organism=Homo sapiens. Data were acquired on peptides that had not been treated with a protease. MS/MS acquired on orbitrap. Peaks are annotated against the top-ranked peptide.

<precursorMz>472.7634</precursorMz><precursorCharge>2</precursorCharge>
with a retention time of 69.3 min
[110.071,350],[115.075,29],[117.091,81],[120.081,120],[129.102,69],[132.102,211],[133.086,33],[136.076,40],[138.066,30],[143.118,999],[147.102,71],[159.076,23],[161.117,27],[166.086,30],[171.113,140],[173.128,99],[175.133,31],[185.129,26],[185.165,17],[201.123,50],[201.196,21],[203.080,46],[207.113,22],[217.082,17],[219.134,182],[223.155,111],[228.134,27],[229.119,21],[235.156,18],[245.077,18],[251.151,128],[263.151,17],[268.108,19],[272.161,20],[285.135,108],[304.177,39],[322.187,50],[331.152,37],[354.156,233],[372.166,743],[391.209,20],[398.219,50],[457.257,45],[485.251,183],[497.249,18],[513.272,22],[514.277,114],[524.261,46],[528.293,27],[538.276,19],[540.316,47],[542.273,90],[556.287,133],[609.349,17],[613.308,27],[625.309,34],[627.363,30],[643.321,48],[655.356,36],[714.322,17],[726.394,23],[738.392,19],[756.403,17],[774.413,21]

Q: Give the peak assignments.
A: {"132.102": "y1 +L", "219.134": "y2 +S", "540.316": "y5 +HIA", "774.413": "y7 +SF", "171.113": "b2 +GL", "542.273": "b5 +SFH", "655.356": "b6 +I", "726.394": "b7 +A", "201.123": "y2-H2O", "272.161": "y3-H2O", "756.403": "y7-H2O", "524.261": "b5-H2O", "143.118": "a2", "514.277": "a5", "627.363": "a6", "159.076": "int AS", "185.129": "int IA", "223.155": "int HI-CO", "251.151": "int HI", "285.135": "int FH", "322.187": "int HIA", "354.156": "int SFH-H2O", "372.166": "int SFH", "398.219": "int FHI", "485.251": "int LSFH", "110.071": "immonium H", "120.081": "immonium F"}

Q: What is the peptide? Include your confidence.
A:
1. GLSFHIASL - 0.99

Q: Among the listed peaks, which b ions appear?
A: b2, b5, b6 and b7.

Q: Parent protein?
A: Cytoplasmic dynein 2 intermediate chain 1 (DYNC2I1, Q8WVS4), residues 794 to 802.

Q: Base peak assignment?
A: That's a2 at m/z 143.118, in other words the first 2 residues (GL), charge 1+, minus CO.